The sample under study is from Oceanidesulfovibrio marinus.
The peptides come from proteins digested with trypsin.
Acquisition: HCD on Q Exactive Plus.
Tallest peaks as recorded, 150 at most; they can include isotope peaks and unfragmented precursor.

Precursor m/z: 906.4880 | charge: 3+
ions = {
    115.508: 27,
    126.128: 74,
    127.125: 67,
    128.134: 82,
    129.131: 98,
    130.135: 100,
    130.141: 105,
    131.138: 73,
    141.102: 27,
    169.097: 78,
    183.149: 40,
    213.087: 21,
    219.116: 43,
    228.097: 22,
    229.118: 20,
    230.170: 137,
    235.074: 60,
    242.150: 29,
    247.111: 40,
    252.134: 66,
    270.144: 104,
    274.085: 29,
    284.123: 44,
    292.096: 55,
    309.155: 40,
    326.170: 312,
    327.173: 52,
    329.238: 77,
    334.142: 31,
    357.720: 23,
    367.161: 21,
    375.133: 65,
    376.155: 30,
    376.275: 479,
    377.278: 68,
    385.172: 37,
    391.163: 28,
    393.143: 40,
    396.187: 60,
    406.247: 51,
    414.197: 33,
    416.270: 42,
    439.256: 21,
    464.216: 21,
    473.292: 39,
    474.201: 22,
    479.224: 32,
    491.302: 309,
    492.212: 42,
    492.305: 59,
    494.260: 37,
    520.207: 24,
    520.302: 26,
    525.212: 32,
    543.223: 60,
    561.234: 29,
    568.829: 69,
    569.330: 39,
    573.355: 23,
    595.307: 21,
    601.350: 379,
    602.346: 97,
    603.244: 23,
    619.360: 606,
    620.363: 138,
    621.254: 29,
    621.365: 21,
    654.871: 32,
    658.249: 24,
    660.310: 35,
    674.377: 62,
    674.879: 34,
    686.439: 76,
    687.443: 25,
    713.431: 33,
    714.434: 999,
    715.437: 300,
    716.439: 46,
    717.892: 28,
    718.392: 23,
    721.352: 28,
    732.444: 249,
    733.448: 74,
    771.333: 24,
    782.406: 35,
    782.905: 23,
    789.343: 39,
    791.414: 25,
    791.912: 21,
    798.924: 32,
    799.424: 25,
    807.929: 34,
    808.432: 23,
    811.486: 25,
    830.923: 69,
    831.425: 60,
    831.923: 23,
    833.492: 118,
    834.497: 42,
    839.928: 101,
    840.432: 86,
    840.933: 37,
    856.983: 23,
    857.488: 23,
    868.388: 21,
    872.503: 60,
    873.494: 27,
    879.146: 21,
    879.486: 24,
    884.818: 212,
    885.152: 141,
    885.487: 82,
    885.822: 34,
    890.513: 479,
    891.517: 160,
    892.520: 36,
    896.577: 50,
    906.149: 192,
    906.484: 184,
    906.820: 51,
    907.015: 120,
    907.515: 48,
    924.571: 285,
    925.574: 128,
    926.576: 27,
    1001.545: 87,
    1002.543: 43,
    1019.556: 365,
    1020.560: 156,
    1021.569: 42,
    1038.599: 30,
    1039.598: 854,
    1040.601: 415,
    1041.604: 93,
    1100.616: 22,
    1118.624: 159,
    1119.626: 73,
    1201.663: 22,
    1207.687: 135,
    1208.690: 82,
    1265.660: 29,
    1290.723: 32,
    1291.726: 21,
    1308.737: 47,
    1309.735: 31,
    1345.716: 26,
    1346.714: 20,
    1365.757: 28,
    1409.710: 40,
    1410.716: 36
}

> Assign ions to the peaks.
714.434 b_5; 1039.598 b_8; 619.360 y_3; 890.513 y_6; 376.275 y_1; 1040.601 b_8 M+1; 601.350 b_4; 1019.556 y_7; 326.170 internal PID; 491.302 y_2; 715.437 b_5 M+1; 924.571 b_7; 732.444 y_4; 906.484 precursor+++; 891.517 y_6 M+1; 1118.624 y_8; 1020.560 y_7 M+1; 885.152 precursor-CH4SO+++; 620.363 y_3 M+1; 230.170 cleaved tag; 1207.687 b_10; 925.574 b_7 M+1; 833.492 y_5; 130.141 reporter ion; 270.144 internal PAT; 839.928 y_14++; 130.135 reporter ion; 129.131 reporter ion; 1041.604 b_8 M+2; 1001.545 y_7-H2O; 840.432 y_14++ M+1; 128.134 reporter ion; 1208.690 b_10 M+1; 885.487 precursor-CH4SO+++ M+1; 169.097 internal PA; 329.238 b_1; 686.439 a_5; 126.128 reporter ion; 733.448 y_4 M+1; 131.138 reporter ion; 1119.626 y_8 M+1; 830.923 y_14-H2O++; 377.278 y_1 M+1; 127.125 reporter ion; 252.134 internal PAT-H2O; 872.503 y_6-H2O; 235.074 internal SM(+15.99); 831.425 y_14-H2O++ M+1; 492.305 y_2 M+1; 292.096 internal GSM(+15.99); 327.173 internal PID M+1; 906.820 precursor+++ M+1; 896.577 a_7; 1308.737 b_11; 716.439 b_5 M+2; 284.123 internal DPA; 1002.543 y_7-H2O M+1; 219.116 internal M(+15.99)V-CO; 416.270 b_2; 1021.569 y_7 M+2; 834.497 y_5 M+1; 393.143 internal TGSM(+15.99); 247.111 internal M(+15.99)V; 1409.710 y_11; 473.292 b_3; 385.172 internal DPAT; 840.933 y_14++ M+2; 494.260 internal PIDPA; 892.520 y_6 M+2; 1410.716 y_11 M+1; 807.929 y_14-CH4SO++; 885.822 precursor-CH4SO+++ M+2; 414.197 internal PATGS; 1290.723 b_11-H2O; 1309.735 b_11 M+1; 334.142 internal SM(+15.99)V; 376.155 internal M(+15.99)VE; 561.234 internal PATGSM(+15.99); 1265.660 y_9; 242.150 internal QL; 274.085 internal GSM(+15.99)-H2O; 1365.757 b_12; 391.163 internal GSM(+15.99)V; 926.576 b_7 M+2; 873.494 y_6-NH3; 141.102 internal PA-CO; 1345.716 y_11-CH4SO; 811.486 b_6; 687.443 a_5 M+1; 357.720 y_4-H2O++; 573.355 a_4; 808.432 y_14-CH4SO++ M+1; 831.923 y_14-H2O++ M+2; 1201.663 y_9-CH4SO; 1100.616 y_8-H2O; 439.256 internal LPID; 1291.726 b_11-H2O M+1; 213.087 internal DP; 595.307 internal PIDPAT; 621.365 y_3 M+2; 1346.714 y_11-CH4SO M+1; 229.118 internal ID

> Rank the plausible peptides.
(+229.16)-VSGQLPIDPATGSM(+15.99)VEGTIQDK(+229.16)
Confidence in the match: 99%
Alternatives: none

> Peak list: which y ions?
y1, y2, y3, y4, y5, y6, y7, y8, y9, y11 and y14.

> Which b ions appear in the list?
b1, b2, b3, b4, b5, b6, b7, b8, b10, b11 and b12.

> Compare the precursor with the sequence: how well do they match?
The theoretical value, m/z 906.4859, yields a relative error of +2.3 ppm.

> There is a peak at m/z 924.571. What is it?
At m/z 924.571 the ion is b_7, which denotes the first 7 residues (VSGQLPI), charge 1+.